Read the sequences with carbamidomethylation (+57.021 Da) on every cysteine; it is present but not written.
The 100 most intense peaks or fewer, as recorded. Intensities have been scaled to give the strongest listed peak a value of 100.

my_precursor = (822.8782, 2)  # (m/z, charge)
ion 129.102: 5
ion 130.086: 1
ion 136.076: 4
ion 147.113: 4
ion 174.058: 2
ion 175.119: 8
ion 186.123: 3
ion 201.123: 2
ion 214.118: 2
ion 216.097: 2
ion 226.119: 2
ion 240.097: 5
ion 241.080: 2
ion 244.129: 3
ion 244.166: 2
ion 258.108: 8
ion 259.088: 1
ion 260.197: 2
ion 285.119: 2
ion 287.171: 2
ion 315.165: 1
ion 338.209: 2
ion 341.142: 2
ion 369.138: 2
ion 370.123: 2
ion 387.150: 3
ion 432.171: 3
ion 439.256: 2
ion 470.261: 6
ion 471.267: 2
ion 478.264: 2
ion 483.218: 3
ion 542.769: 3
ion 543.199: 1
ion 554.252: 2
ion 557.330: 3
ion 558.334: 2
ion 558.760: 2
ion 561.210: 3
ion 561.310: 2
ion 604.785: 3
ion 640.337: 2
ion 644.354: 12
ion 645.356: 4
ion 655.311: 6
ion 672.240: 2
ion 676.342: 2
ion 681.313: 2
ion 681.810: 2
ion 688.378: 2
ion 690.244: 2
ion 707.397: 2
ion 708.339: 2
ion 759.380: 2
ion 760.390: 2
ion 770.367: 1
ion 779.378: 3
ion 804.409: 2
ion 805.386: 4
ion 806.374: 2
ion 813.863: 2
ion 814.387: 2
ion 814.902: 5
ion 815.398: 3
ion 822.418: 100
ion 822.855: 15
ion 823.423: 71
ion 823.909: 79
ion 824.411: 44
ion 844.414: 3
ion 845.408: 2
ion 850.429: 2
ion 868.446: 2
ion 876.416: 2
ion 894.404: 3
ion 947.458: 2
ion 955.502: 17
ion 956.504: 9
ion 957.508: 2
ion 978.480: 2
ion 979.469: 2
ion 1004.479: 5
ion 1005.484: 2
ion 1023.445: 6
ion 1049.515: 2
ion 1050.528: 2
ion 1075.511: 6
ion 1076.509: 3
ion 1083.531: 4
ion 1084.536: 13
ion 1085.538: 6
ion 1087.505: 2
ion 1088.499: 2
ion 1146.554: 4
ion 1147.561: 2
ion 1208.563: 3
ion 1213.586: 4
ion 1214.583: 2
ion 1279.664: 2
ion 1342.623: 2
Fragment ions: 175.119: y1, 644.354: y5, 759.380: y6, 955.502: y8, 478.264: y8++, 1084.536: y9, 542.769: y9++, 1213.586: y10, 1342.623: y11, 779.378: y13++, 432.171: b4, 561.210: b5, 690.244: b6, 770.367: y13-H2O++, 285.119: b3-H2O, 543.199: b5-H2O, 672.240: b6-H2O, 813.863: prec-H2O++, 341.142: internal-DPQ, 369.138: internal-QEE-H2O, 387.150: internal-QEE, 645.356: y5 13C, 760.390: y6 13C, 956.504: y8 13C, 957.508: y8 13C2, 1085.538: y9 13C, 1214.583: y10 13C
Sequences that fit:
1) SSQEEEPVDPQLMR: very high
Modifications: none; Precursor error: -2.6 ppm; Matched intensity: 19%; Backbone bonds with an ion: 8 of 13; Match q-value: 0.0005; Protein match: Pre-B-cell leukemia transcription factor 2 (PBX2, P40425); Protein positions: 104-117; Residues whose order the peaks leave open: S2-Q3, P7-V8, P10-M13

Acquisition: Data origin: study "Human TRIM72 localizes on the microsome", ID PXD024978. Source species: Homo sapiens. Experimental condition: strain: HEK293T; material: TRIM72-bound microvesicle fraction (size exclusion chromatography); genotype: overexpression of 2xStrep-tagged human TRIM72; time: 48 h after transfection; extract: streptactin affinity purification and size exclusion fraction, FASP digest. The peptides come from proteins digested with trypsin. Recorded with HCD fragmentation (instrument: Q Exactive).